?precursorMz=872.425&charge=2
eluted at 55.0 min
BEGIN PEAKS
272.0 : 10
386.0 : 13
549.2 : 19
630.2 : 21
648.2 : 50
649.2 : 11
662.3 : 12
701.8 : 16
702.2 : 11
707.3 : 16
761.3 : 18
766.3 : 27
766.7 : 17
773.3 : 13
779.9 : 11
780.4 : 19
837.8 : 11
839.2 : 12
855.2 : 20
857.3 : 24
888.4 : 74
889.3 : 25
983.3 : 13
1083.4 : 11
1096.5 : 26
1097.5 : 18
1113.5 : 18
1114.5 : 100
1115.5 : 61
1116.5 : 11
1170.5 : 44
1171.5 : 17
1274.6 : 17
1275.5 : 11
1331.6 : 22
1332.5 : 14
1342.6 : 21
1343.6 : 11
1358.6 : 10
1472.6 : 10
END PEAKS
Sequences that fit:
* IVEAGC[Carbamidomethyl]PQQIFDNPR	very strong
Calculated monoisotopic mass: 1742.8410 Da
Intensity explained: 55%
Residues the ladder does not order: I1-V2, P7-Q8, F11-D12, P14-R15
Fragment annotation: 272.0 (y2) | 386.0 (y3) | 630.2 (b6) | 648.2 (y5) | 649.2 (y5 M+1) | 701.8 (y12(2+)) | 761.3 (y6) | 766.3 (y13(2+)) | 855.2 (b8) | 983.3 (b9) | 1096.5 (b10) | 1097.5 (b10 M+1) | 1114.5 (y9) | 1115.5 (y9 M+1) | 1274.6 (y10) | 1275.5 (y10 M+1) | 1331.6 (y11) | 1332.5 (y11 M+1) | 1358.6 (b12) | 1472.6 (b13)

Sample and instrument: Sampled organism(s): Rhizobium cf. leguminosarum. The proteins underwent trypsin digestion. Mass spectrometer: LTQ Orbitrap Elite. Fragmentation method: CID. The fragment scans are low resolution (about ±0.5 m/z).